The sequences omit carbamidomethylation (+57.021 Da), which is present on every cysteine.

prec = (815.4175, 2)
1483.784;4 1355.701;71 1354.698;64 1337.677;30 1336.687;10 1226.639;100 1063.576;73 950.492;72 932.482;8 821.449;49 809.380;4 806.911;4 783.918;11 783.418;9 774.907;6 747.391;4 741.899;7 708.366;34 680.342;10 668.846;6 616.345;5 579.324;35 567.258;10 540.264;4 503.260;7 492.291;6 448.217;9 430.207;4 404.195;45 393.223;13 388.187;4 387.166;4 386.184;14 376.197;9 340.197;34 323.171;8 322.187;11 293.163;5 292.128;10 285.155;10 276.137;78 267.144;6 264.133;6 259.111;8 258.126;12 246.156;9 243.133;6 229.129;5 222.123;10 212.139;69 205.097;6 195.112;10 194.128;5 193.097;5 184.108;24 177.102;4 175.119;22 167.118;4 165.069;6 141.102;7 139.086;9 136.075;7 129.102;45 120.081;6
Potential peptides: {"M[+15.9949]KQYLEIESVFAR": "near certain"}
Error: -1.7 ppm
Matched intensity: 82%
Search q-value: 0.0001
Protein's organism: Acetivibrio thermocellus
Neutral mass: 1628.820 Da
Annotation: 120.08 [imm(F)], 136.08 [imm(Y)], 175.12 [y1], 212.14 [b2-64], 229.13 [y2-17], 243.13 [int. LE], 246.16 [y2], 258.13 [b2-18], 259.11 [b2-17], 264.13 [int. QY-28], 276.14 [b2], 292.13 [int. QY], 340.20 [b3-64], 376.20 [a3], 386.18 [b3-18], 387.17 [b3-17], 393.22 [y3], 404.20 [b3], 492.29 [y4], 503.26 [b4-64], 567.26 [b4], 579.32 [y5], 616.35 [b5-64], 668.85 [y11-18(2+)], 680.34 [b5], 708.37 [y6], 741.90 [y12(2+)], 783.42 [parent-64(2+)], 783.92 [parent-64(2+)+i], 806.91 [parent-17(2+)], 809.38 [b6], 821.45 [y7], 932.48 [y8-18], 950.49 [y8], 1063.58 [y9], 1226.64 [y10], 1336.69 [y11-18], 1337.68 [y11-17], 1354.70 [y11], 1355.70 [y11+i]

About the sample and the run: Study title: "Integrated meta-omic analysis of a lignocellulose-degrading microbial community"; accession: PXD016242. Sample details: organism: SEM1b microbial consortium (Ruminiclostridium thermocellum, Coprothermobacter proteolyticus, Methanothermobacter thermautotrophicus and others); material: cells from culture; medium: spruce cellulose medium; time: 18 h. Proteolytic enzyme: trypsin. The instrument was Q Exactive, and the fragmentation method was HCD.